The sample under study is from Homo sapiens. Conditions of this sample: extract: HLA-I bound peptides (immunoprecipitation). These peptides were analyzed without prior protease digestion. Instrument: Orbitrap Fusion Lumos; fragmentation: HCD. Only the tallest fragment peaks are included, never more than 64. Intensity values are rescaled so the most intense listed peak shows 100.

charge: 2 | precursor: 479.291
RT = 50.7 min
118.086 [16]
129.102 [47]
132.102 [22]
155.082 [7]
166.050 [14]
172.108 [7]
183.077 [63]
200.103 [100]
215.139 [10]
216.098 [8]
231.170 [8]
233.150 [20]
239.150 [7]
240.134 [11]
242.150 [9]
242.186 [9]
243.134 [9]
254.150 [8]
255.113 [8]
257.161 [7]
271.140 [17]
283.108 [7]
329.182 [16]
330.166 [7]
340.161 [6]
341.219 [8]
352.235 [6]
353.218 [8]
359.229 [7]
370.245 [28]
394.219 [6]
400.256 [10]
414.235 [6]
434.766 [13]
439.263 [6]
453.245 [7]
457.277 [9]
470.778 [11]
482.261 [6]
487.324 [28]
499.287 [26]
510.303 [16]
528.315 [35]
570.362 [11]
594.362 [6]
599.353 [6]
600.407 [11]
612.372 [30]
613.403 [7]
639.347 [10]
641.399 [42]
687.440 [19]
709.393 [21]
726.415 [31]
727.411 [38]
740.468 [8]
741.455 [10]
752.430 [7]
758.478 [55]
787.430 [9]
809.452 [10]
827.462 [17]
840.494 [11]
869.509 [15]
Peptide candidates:
1) AQASIKQLV (99%)
Theoretical neutral mass: 956.5655 Da; Source protein: Endosome-associated-trafficking regulator 1 (ENTR1, Q96C92); Residues: 398-406; Species: Homo sapiens; Observed mass: 956.567 Da; Order not shown by the fragments: A1-Q2
Assigned peaks:
200.103,b2
183.077,b2-NH3
758.478,y7
727.411,b7
487.324,y4
370.245,IKQ internal
709.393,b7-H2O
687.440,y6
271.140,b3
118.086,y1
869.509,y8-NH3
434.766,y8-H2O 2+
840.494,b8
470.778,prec-NH3 2+
600.407,y5
400.256,ASIK internal
741.455,y7-NH3
457.277,SIKQ internal
242.150,QL internal
242.186,IK internal
341.219,y3-H2O
740.468,y7-H2O
231.170,y2
172.108,a2
453.245,b5-H2O
257.161,KQ internal
359.229,y3
599.353,b6
340.161,b4-H2O